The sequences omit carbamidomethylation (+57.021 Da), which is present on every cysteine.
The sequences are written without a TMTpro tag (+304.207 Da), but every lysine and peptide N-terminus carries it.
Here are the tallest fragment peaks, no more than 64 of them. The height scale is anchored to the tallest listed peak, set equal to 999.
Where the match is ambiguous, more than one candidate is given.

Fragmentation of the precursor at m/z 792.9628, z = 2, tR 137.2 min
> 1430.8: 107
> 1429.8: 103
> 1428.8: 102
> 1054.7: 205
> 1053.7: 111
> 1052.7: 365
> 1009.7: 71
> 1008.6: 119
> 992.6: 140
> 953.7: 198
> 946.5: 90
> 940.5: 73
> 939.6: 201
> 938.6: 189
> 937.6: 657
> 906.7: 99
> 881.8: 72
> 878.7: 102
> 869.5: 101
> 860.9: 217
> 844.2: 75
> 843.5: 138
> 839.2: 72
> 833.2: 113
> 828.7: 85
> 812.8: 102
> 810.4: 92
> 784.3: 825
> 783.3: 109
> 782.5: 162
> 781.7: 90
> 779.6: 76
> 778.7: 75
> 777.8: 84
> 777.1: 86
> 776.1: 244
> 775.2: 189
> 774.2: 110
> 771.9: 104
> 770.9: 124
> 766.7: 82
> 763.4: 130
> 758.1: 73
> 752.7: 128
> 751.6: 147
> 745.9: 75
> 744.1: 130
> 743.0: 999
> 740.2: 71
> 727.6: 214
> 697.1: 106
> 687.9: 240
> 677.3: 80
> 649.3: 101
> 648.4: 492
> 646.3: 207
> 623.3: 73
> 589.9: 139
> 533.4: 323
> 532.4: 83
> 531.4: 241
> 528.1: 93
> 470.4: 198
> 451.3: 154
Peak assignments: 451.3 y1, 531.4 y2-NH3, 677.3 b3-H2O, 784.3 prec-H2O++
Peptide call: INYGGEVPK [65%]
Measured neutral mass: 1583.911 Da

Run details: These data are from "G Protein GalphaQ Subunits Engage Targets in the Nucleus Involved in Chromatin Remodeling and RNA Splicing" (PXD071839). The sample was taken from Homo sapiens. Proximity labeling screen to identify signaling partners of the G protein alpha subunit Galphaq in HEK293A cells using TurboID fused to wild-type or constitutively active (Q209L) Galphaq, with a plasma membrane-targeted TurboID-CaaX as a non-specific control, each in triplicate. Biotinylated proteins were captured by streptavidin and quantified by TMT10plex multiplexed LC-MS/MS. Digestion enzyme: trypsin. The fragmentation method was CID, and the measurements were made on Orbitrap Fusion. MS2 resolution: low (0.5 m/z tolerance).